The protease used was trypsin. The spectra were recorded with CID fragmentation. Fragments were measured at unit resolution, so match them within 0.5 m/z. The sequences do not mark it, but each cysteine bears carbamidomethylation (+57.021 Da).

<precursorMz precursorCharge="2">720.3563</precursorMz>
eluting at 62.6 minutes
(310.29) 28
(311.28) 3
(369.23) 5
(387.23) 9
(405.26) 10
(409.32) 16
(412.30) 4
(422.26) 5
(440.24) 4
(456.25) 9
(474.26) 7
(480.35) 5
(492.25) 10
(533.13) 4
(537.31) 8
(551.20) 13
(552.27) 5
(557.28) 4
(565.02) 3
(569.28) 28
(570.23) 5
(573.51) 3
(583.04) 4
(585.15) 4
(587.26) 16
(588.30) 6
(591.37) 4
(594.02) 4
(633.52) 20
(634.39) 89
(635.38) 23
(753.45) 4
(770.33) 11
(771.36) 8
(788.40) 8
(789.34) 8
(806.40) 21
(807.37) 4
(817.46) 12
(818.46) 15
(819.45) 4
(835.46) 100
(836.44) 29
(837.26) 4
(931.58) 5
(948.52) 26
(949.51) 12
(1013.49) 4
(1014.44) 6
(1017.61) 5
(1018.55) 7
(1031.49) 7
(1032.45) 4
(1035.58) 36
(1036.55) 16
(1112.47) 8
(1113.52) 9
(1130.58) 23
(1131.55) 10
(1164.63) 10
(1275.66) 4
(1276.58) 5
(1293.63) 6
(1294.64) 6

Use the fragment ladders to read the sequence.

The neutral mass of the precursor (m/z 720.3563, 2+) is 1438.698 Da.

For the y series, read from the C-terminus and start from water plus a proton (19.018):
y2 310.29: +291.27 = a gap that fits C(+57.02) + M, or K/Q + Y (order open)
y3 409.32: +99.03 = V
y4 480.35: +71.03 = A
y5 537.31: +56.96 = G
y6 634.39: +97.08 = P
y8 835.46: +201.07 = a gap that fits N + S (order open)
y9 948.52: +113.06 = L/I
y10 1035.58: +87.06 = S
y11 1164.63: +129.05 = E
From the last y ion up to MH+: 275.08 = a gap that fits C(+57.02) + D, or F + K/Q, or K/Q + M(+15.99) (order open)

Beginning at a proton (1.007), read the b ions from the N-terminus:
b 405.26: +404.25 = unidentified residues
b 492.25: +86.99 = S
b 806.40: +314.15 = a gap that fits K/Q + W (order open)
b 1031.49: +225.09 = a gap that fits K/Q + P (order open)
b 1130.58: +99.09 = V
b 1293.63: +163.05 = Y
Last b ion to whole peptide (MH+, less water): 128.06 = K/Q

These singly charged ions give only part of the sequence: <275.08>ESL<201.07>PGAVY(K/Q). Read L as L or I.

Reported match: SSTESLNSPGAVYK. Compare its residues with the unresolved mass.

275.08: SST, 275.112 by calculation
201.07: NS, 201.075 by calculation
Whole peptide: calculated 1438.694 Da, measured 1438.698.

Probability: 0.99
Explained peaks:
| m/z | ion |
|---|---|
| 310.29 | y2 |
| 387.23 | b4-H2O |
| 405.26 | b4 |
| 409.32 | y3 |
| 474.26 | b5-H2O |
| 480.35 | y4 |
| 492.25 | b5 |
| 537.31 | y5 |
| 583.04 | y11 2+ |
| 587.26 | b6-H2O |
| 633.52 | y12 2+ |
| 634.39 | y6 |
| 635.38 | y6 M+1 |
| 788.40 | b8-H2O |
| 789.34 | b8-NH3 |
| 806.40 | b8 |
| 807.37 | b8 M+1 |
| 817.46 | y8-H2O |
| 818.46 | y8-NH3 |
| 819.45 | y8-NH3 M+1 |
| 835.46 | y8 |
| 836.44 | y8 M+1 |
| 931.58 | y9-NH3 |
| 948.52 | y9 |
| 949.51 | y9 M+1 |
| 1013.49 | b11-H2O |
| 1014.44 | b11-NH3 |
| 1017.61 | y10-H2O |
| 1018.55 | y10-NH3 |
| 1031.49 | b11 |
| 1032.45 | b11 M+1 |
| 1035.58 | y10 |
| 1036.55 | y10 M+1 |
| 1112.47 | b12-H2O |
| 1113.52 | b12-NH3 |
| 1130.58 | b12 |
| 1131.55 | b12 M+1 |
| 1164.63 | y11 |
| 1275.66 | b13-H2O |
| 1276.58 | b13-NH3 |
| 1293.63 | b13 |
| 1294.64 | b13 M+1 |